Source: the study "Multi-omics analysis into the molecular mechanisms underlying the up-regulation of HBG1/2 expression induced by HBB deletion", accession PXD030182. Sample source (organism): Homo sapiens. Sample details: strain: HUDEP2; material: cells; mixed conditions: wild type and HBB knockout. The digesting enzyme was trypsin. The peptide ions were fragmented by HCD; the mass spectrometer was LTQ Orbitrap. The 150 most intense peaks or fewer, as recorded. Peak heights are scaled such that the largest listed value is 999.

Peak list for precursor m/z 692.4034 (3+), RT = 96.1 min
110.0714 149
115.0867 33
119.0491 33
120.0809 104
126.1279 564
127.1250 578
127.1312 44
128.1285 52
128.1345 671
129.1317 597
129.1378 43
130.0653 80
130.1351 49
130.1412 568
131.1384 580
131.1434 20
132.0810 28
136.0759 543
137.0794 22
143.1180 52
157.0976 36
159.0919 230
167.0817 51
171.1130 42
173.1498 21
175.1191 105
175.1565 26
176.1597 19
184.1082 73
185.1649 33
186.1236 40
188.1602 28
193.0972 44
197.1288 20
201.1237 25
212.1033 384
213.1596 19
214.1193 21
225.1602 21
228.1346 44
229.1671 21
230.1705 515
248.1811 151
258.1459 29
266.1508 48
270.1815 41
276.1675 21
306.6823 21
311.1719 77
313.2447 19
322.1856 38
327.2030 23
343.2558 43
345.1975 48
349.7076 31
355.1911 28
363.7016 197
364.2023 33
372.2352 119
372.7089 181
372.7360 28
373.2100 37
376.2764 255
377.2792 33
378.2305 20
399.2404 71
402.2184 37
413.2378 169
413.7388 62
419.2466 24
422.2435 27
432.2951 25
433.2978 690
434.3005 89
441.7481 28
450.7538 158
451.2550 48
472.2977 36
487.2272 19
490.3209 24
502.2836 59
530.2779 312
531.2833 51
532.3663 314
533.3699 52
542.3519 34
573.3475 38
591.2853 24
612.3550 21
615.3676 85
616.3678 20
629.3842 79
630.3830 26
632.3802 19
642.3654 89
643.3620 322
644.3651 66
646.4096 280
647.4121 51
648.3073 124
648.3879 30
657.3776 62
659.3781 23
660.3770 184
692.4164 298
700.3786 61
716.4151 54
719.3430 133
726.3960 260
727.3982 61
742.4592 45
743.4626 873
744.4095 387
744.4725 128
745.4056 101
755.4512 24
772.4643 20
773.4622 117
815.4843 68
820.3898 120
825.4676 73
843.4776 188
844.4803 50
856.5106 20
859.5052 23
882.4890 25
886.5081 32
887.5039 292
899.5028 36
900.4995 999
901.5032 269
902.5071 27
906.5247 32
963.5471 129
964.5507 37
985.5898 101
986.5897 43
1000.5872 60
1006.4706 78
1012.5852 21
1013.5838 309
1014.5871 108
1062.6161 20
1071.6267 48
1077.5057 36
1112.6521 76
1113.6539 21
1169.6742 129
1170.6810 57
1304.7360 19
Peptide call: (tmt)-DGQLTVGLVGYPNVGK(tmt)
Confidence: secure, 99%
Calculated monoisotopic mass: 2074.1828 Da; Matched intensity: 74%; Bonds covered: 15 of 15; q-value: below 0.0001; Observed mass: 2074.188 Da; Order taken from the database: none
Fragment assignments: 126.1279 is tag reporter, 127.1250 is tag reporter, 127.1312 is tag reporter, 128.1285 is tag reporter, 128.1345 is tag reporter, 129.1317 is tag reporter, 129.1378 is tag reporter, 130.1351 is tag reporter, 130.1412 is tag reporter, 131.1384 is tag reporter, 131.1434 is tag reporter, 136.0759 is imm(Y), 137.0794 is imm(Y) M+1, 143.1180 is int GL-CO, 157.0976 is int VG, 171.1130 is int GL, 184.1082 is int PN-CO, 185.1649 is int LV-CO, 186.1236 is int NV-CO, 201.1237 is int TV, 212.1033 is int PN, 213.1596 is int LV, 214.1193 is int NV, 230.1705 is whole tag, 258.1459 is int TVG, 270.1815 is int VGL, 311.1719 is int PNV, 327.2030 is int GLVG, 345.1975 is b1+, 372.2352 is y5++, 372.7360 is y5++ M+1, 376.2764 is y1+, 377.2792 is y1+ M+1, 402.2184 is b2+, 433.2978 is y2+, 434.3005 is y2+ M+1, 502.2836 is a3+, 530.2779 is b3+, 531.2833 is b3+ M+1, 532.3663 is y3+, 533.3699 is y3+ M+1, 615.3676 is a4+, 616.3678 is a4+ M+1, 629.3842 is y4-NH3+, 630.3830 is y4-NH3+ M+1, 643.3620 is b4+, 644.3651 is b4+ M+1, 646.4096 is y4+, 647.4121 is y4+ M+1, 716.4151 is a5+, 726.3960 is b5-H2O+, 727.3982 is b5-H2O+ M+1, 743.4626 is y5+, 744.4095 is b5+, 744.4725 is y5+ M+1, 773.4622 is y13++, 815.4843 is a6+, 825.4676 is b6-H2O+, 843.4776 is b6+, 844.4803 is b6+ M+1, 882.4890 is b7-H2O+, 900.4995 is b7+, 901.5032 is b7+ M+1, 902.5071 is b7+ M+2, 906.5247 is y6+, 963.5471 is y7+, 964.5507 is y7+ M+1, 985.5898 is a8+, 986.5897 is a8+ M+1, 1013.5838 is b8+, 1014.5871 is b8+ M+1, 1062.6161 is y8+, 1112.6521 is b9+, 1113.6539 is b9+ M+1, 1169.6742 is b10+, 1170.6810 is b10+ M+1